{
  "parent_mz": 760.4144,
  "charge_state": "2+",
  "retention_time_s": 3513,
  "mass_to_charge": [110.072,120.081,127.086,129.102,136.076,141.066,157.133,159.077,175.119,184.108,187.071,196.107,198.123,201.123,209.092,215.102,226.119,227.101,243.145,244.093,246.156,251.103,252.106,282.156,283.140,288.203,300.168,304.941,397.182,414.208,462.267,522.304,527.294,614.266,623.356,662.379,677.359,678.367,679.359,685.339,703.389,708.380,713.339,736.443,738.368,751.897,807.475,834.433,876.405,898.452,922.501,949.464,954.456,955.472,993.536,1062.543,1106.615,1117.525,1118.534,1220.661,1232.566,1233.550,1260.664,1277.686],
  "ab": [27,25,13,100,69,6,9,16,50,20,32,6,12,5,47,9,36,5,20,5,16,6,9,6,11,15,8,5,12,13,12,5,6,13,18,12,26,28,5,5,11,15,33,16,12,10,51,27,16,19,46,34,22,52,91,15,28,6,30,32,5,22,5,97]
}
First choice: NKGNLADAITYIAR (99%)
Elemental formula: C66H110N20O21 | Share of listed intensity explained: 49% | Bonds covered: 12 of 13 | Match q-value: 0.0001 | Source protein: Uncharacterized protein (DPMN_045065, A0A9D4I114) | Precursor neutral mass: 1518.814 Da
Explained peaks:
y1: 175.12
y2: 246.16
y4: 522.30
y5: 623.36
y6: 736.44
y7: 807.48
y8: 922.50
y9: 993.54
y10: 1106.62
y11: 1220.66
y12: 1277.69
y13^2: 703.39
b2: 243.15
b3: 300.17
b4: 414.21
b5: 527.29
y12-NH3: 1260.66
b2-NH3: 226.12
b3-H2O: 282.16
b3-NH3: 283.14
b4-NH3: 397.18
precursor-NH3^2: 751.90
internal AD-CO: 159.08
internal AD: 187.07
imm Y: 136.08

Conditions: The analysed material came from Dreissena polymorpha. Digestion enzyme: trypsin. Instrument | Q Exactive HF.